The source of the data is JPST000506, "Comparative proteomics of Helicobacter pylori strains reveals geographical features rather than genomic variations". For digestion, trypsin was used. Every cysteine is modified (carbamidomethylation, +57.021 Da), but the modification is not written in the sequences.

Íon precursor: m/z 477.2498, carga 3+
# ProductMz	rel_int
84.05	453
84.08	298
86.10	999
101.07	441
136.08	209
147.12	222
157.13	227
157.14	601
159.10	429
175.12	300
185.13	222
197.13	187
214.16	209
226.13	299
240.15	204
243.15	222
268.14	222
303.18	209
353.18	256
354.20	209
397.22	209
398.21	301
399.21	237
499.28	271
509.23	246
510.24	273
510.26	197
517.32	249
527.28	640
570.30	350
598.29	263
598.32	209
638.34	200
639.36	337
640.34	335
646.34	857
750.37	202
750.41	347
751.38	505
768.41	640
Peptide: RQQNAWETIQR (99%)
Formula: C60H96N22O19
Calculated mass: 1428.7222 Da
Mass error: +3.7 ppm
Explained intensity: 35%
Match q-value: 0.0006
Measured neutral mass: 1428.728 Da
Peak identities: 175.12 = y1+ +R, 303.18 = y2+ +Q, 517.32 = y4+ +TI, 646.34 = y5+ +E, 527.28 = b4+, 598.32 = b5+ +A, 268.14 = b2-NH3+, 510.24 = b4-NH3+, 499.28 = a4+, 86.10 = imm L/I, 101.07 = imm Q